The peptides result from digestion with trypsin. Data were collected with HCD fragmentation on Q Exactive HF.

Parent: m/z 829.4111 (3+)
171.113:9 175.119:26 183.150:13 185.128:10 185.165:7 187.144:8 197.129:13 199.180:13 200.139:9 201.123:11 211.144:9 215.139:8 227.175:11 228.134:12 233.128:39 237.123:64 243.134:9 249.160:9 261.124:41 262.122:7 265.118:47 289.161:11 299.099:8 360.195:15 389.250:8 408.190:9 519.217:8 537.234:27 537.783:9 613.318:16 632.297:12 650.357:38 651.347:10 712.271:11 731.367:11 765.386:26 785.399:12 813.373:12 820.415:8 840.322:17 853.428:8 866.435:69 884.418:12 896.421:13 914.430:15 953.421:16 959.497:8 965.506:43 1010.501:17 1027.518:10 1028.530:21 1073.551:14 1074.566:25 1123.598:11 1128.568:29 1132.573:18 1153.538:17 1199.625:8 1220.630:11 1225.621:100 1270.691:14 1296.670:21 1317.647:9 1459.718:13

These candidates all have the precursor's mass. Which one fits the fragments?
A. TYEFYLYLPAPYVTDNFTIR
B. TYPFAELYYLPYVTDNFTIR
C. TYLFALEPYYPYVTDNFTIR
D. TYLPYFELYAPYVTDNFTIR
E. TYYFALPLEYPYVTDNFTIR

TYLPYFELYAPYVTDNFTIR, listed as D. The counts of b and y ions that match are 11 for A, 10 for B, 10 for C, 14 for D and 10 for E.

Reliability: 0.99
Fragment ions: 175.119 [y1], 183.150 [int LP-CO], 187.144 [int TI-CO], 197.129 [int TI-H2O], 201.123 [int VT], 211.144 [int LP], 215.139 [int TI], 233.128 [int PY-CO], 237.123 [a2], 243.134 [int EL], 261.124 [int PY], 265.118 [b2], 360.195 [b3-H2O], 389.250 [y3], 408.190 [int PYF], 537.234 [int PYFE], 613.318 [y10++], 650.357 [y5], 765.386 [y6], 866.435 [y7], 896.421 [b7-H2O], 914.430 [b7], 965.506 [y8], 1027.518 [b8], 1128.568 [y9], 1225.621 [y10], 1296.670 [y11], 1459.718 [y12]